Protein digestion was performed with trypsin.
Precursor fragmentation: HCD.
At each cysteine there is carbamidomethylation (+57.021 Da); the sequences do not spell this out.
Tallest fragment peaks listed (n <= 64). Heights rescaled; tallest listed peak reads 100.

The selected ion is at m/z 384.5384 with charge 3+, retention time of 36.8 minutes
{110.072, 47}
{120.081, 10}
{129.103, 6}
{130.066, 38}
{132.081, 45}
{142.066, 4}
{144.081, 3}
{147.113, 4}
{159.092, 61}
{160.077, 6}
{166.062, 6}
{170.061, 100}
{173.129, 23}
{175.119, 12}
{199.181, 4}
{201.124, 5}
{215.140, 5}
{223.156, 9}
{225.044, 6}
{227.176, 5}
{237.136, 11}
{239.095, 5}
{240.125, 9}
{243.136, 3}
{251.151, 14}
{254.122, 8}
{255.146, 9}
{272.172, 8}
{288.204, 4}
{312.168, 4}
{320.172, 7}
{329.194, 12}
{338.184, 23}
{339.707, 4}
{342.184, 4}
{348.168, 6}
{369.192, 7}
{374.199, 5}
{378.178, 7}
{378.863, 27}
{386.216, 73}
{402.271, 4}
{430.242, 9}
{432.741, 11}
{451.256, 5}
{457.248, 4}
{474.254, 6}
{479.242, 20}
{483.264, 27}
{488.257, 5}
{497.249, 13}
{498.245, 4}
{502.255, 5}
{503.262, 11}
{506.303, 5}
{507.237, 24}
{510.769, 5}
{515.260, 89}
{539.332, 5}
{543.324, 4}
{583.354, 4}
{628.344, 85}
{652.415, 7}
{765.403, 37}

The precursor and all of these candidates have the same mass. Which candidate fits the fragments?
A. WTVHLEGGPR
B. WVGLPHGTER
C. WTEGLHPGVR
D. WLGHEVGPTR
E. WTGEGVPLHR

Answer: A (WTVHLEGGPR). The counts of b and y ions that match are 9 for A, 3 for B, 4 for C, 3 for D and 4 for E.

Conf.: almost certain, 99%
Interpreted peaks:
y1 +R	175.119
y2 +P	272.172
y3 +G	329.194
y4 +G	386.216
y5 +E	515.260
y6 +L	628.344
y7 +H	765.403
y8²⁺ +V	432.741
y9²⁺ +T	483.264
y2-NH3	255.146
y3-NH3	312.168
y5-H2O	497.249
y7-H2O²⁺	374.199
y9-H2O²⁺	474.254
b3-H2O	369.192
precursor-NH3³⁺	378.863
internal-TV-CO	173.129
internal-TV	201.124
internal-LE-CO	215.140
internal-HL-CO	223.156
internal-VH	237.136
internal-LE	243.136
internal-HL	251.151
internal-TVH-H2O	320.172
internal-TVH	338.184
immonium H	110.072
immonium W	159.092